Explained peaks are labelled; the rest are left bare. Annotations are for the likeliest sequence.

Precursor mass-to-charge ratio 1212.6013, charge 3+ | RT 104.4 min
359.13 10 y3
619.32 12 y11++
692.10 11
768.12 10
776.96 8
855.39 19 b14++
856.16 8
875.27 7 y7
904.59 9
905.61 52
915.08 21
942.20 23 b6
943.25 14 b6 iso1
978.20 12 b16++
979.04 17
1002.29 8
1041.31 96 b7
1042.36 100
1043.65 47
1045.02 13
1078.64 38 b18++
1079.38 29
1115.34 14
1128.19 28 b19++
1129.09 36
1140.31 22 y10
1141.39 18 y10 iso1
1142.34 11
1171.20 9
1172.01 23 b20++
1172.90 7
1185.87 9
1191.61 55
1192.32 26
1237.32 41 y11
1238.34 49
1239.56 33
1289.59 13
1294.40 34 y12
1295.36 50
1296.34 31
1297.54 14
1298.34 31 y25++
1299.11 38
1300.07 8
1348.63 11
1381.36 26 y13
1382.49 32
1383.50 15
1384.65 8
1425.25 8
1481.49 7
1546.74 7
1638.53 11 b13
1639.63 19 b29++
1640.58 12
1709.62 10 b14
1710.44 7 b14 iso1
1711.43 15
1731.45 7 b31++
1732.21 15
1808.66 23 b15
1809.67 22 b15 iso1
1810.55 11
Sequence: [TMT6plex]-SYIEGYVPSQADVAVFEAVSGPPPADLC[Trioxidation]HALR
Probability correct: 35%

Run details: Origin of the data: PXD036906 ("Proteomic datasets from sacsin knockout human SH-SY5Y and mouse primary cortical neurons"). The biological source of the sample is Mus musculus. The proteins underwent trypsin digestion. The spectra were recorded with CID fragmentation. Low-resolution MS/MS; allow 0.5 m/z on fragment masses.